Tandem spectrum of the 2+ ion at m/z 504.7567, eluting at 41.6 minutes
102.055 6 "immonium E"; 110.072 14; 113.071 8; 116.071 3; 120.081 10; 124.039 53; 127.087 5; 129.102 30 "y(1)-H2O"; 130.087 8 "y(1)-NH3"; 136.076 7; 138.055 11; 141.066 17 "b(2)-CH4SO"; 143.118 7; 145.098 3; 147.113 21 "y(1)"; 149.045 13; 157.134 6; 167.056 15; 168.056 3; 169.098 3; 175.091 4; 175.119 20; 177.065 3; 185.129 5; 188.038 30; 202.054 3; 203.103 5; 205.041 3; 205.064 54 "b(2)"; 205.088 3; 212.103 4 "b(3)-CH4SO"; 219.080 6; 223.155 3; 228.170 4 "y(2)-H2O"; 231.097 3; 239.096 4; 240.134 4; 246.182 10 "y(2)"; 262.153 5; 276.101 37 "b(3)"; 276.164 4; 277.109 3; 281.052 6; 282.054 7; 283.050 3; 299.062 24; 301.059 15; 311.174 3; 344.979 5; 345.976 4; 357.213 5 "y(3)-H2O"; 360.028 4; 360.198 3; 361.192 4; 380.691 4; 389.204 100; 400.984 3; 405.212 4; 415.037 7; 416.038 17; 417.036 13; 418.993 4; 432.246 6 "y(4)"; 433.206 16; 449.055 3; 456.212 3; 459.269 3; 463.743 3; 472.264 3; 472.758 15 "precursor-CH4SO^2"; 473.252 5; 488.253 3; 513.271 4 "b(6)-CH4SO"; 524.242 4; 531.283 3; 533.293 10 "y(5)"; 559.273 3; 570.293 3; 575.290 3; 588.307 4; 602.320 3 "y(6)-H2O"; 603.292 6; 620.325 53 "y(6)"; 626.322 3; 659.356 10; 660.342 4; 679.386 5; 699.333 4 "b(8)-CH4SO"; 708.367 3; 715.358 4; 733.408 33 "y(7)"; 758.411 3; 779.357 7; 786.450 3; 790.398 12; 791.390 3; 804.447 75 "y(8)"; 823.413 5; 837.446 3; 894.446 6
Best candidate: GM[Oxidation]ALSTGEVK
Estimated probability: 99%
Mods: oxidation on M2; Calculated mass: 1007.4957 Da; Bonds covered: 7 of 9; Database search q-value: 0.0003; Observed mass: 1007.499 Da; Order not fixed by the main ion series: G1-M2, G7-E8

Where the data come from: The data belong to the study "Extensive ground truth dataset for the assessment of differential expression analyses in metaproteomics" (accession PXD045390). Digestion protease: trypsin. Which instrument and fragmentation? Orbitrap Exploris 480 and HCD.